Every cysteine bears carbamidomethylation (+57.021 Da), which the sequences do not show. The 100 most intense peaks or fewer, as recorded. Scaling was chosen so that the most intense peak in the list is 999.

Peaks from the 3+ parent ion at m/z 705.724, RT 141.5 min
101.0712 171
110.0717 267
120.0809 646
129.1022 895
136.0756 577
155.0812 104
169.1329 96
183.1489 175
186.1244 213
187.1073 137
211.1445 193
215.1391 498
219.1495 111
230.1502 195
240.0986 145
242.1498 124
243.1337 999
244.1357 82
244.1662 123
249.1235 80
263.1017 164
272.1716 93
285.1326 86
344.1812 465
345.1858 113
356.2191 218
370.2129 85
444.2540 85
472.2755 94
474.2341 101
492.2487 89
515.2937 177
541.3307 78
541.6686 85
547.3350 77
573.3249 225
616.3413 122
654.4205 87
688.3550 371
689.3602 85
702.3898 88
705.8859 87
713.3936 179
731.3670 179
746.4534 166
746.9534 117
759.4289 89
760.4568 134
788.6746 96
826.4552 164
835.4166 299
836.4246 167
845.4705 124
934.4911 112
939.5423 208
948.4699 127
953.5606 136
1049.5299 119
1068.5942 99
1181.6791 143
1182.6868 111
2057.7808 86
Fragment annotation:
y3 344.1812
y4 472.2755
y5 573.3249
y6 688.3550
y7 835.4166
y8 934.4911
y9 1049.5299
y13 2+ 731.3670
b2 243.1337
b3 356.2191
b6 654.4205
b9 953.5606
b11 1181.6791
a2 215.1391
int(PL-CO) 183.1489
int(GK) 186.1244
int(PL) 211.1445
int(TK) 230.1502
int(FD) 263.1017
int(FDTK) 492.2487
F immonium 120.0809
b2 isotope 244.1357
y3 isotope 345.1858
y6 isotope 689.3602
y7 isotope 836.4246
b11 isotope 1182.6868
Shortlist: {"LELLGKLEGIDVFDTKPLD": "99%"}
Modifications: none
Formula: C97H159N21O31
Calculated monoisotopic mass: 2114.1511 Da
Bond coverage: 11 of 18
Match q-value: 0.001
Taxon: Saccharomyces cerevisiae
Measured neutral mass: 2114.150 Da
Termini: one end was not made by the enzyme

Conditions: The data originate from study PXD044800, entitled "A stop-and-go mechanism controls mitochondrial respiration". Sample species: Saccharomyces cerevisiae. Conditions of this sample: material: mitochondria. The peptides come from proteins digested with trypsin. Measured on Orbitrap Exploris 480.